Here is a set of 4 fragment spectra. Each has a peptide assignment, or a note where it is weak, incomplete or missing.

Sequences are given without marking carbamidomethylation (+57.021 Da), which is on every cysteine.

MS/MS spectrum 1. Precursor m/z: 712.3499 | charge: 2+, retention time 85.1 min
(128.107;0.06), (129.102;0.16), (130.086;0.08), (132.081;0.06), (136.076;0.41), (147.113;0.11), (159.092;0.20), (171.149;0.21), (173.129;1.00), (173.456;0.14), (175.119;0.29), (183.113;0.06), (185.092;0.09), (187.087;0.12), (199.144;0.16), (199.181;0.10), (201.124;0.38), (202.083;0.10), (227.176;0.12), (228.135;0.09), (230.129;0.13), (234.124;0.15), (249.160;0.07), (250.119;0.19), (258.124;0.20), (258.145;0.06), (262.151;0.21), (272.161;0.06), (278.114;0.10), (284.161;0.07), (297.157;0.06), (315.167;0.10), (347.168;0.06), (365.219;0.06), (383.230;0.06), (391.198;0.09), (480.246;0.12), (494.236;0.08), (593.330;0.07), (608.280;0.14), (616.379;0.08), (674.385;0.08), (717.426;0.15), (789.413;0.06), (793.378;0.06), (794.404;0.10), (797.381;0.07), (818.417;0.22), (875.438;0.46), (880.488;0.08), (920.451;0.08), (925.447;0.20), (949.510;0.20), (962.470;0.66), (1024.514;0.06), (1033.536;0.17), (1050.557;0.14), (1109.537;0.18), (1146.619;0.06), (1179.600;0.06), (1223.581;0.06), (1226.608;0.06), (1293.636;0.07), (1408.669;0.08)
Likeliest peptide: LSNFSGPINFGDR (prob. 99%)
Modified residues: none | Precursor mass error: -2.8 ppm | Matched intensity: 40% | Source protein: UbiD family decarboxylase (HMPREF0397_1769, D5REY4) | Residues: 1023-1035 | Observed mass: 1422.685 Da | Residues whose order the peaks leave open: L1-S2, P7-I8, G11-D12
Explained peaks:
  173.129 a2
  175.119 y1
  183.113 b2-H2O
  201.124 b2
  297.157 b3-H2O
  315.167 b3
  347.168 y3
  494.236 y4
  608.280 y5
  818.417 y7
  875.438 y8
  962.470 y9
  1109.537 y10
  1223.581 y11

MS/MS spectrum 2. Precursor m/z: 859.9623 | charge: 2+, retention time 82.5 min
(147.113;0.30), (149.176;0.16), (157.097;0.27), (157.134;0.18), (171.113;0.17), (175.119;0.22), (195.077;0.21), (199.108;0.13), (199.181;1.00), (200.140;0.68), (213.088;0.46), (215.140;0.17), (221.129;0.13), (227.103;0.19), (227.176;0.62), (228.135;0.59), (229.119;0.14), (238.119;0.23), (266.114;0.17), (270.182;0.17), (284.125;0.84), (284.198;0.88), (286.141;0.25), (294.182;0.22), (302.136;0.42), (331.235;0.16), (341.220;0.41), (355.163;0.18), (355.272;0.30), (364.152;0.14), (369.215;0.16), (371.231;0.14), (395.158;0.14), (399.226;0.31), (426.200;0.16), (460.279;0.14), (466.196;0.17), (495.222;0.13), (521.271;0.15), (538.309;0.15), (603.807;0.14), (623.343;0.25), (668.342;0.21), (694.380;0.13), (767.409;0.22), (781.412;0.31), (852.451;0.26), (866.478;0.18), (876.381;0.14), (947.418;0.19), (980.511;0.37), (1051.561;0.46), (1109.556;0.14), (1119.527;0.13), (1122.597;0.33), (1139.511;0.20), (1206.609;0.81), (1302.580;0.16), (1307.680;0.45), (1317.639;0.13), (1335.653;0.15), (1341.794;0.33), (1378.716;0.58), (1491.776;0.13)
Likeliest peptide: NLIAGQAGQVVFGSTTR (prob. 99%)
Modified residues: none | Precursor mass error: -0.6 ppm | Matched intensity: 25% | Source protein: UbiD family decarboxylase (HMPREF0397_1769, D5REY4) | Residues: 1326-1342 | Observed mass: 1717.910 Da | Residues whose order the peaks leave open: N1-L2, G5-Q6, G8-Q9, G13-T16
Explained peaks:
  175.119 y1
  200.140 a2
  228.135 b2
  341.220 b3
  521.271 y5
  668.342 y6
  767.409 y7
  866.478 y8
  1051.561 y10
  1122.597 y11
  1307.680 y13
  1378.716 y14

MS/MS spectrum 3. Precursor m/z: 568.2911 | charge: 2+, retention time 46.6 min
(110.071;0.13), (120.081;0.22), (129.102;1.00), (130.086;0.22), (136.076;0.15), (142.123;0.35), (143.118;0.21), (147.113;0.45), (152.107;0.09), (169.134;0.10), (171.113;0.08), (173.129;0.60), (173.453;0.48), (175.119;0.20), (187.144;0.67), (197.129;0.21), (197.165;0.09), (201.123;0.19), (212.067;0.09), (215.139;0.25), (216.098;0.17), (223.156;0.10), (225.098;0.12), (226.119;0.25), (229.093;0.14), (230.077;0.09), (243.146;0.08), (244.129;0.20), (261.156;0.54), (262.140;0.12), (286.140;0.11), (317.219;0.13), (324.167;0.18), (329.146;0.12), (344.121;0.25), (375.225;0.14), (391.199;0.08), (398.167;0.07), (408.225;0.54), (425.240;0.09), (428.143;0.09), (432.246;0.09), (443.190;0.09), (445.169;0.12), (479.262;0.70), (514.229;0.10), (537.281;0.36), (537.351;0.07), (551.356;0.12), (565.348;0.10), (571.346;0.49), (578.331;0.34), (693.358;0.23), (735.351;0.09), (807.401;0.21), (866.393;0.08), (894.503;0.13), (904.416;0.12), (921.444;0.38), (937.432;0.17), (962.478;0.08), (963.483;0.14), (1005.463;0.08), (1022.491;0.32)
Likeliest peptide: ITNNDVAFNK (prob. 99%)
Modified residues: none | Precursor mass error: +0.6 ppm | Matched intensity: 59% | Source protein: UbiD family decarboxylase (HMPREF0397_1769, D5REY4) | Residues: 679-688 | Observed mass: 1134.568 Da | Residues whose order the peaks leave open: none
Explained peaks:
  120.081 imm. F
  129.102 y1-H2O
  130.086 y1-NH3
  143.118 internal-VA-CO
  147.113 y1
  171.113 internal-VA
  187.144 a2
  197.129 b2-H2O
  215.139 b2
  216.098 internal-TN
  229.093 internal-NN
  230.077 internal-ND
  243.146 y2-H2O
  244.129 y2-NH3
  261.156 y2
  286.140 internal-DVA
  329.146 internal-NDV
  344.121 internal-NND
  391.199 y3-NH3
  408.225 y3
  443.190 internal-NNDV
  445.169 internal-TNND
  479.262 y4
  578.331 y5
  693.358 y6
  807.401 y7
  904.416 y8-NH3
  921.444 y8
  1005.463 y9-NH3
  1022.491 y9

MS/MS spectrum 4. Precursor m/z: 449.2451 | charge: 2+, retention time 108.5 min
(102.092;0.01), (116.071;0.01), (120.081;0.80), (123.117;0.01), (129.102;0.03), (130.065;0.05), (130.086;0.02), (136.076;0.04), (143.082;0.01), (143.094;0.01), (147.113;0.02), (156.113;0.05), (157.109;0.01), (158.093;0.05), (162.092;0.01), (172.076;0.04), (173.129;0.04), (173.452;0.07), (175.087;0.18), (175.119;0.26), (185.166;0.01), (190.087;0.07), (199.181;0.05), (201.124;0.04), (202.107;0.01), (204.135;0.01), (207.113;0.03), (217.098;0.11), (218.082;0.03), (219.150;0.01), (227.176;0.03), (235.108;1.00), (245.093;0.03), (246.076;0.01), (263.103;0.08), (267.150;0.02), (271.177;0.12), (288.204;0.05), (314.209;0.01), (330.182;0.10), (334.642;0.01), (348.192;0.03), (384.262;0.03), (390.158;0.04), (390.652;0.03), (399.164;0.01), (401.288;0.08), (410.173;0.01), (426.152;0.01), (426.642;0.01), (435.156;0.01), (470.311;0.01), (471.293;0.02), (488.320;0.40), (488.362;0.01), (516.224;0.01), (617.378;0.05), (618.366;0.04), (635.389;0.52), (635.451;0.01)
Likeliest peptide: DFFSLIR (prob. 70%) / DFFSLLR (prob. 25%)
Leucine and isoleucine cannot be told apart here.
Observed mass: 896.476 Da
Explained peaks, taking the likeliest candidate:
  120.081 imm. F
  157.109 y1-H2O
  158.093 y1-NH3
  173.129 internal-SL-CO
  175.119 y1
  199.181 internal-LI-CO
  201.124 internal-SL
  227.176 internal-LI
  235.108 a2
  245.093 b2-H2O
  263.103 b2
  271.177 y2-NH3
  288.204 y2
  314.209 internal-SLI
  330.182 internal-FSL-H2O
  348.192 internal-FSL
  384.262 y3-NH3
  401.288 y3
  410.173 b3
  470.311 y4-H2O
  471.293 y4-NH3
  488.320 y4
  617.378 y5-H2O
  618.366 y5-NH3
  635.389 y5

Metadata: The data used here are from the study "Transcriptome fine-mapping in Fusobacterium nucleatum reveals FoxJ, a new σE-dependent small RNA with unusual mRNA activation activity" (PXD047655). This one is from Fusobacterium nucleatum subsp. nucleatum ATCC 23726. The proteins underwent trypsin digestion. Which instrument and fragmentation? Orbitrap Fusion and HCD.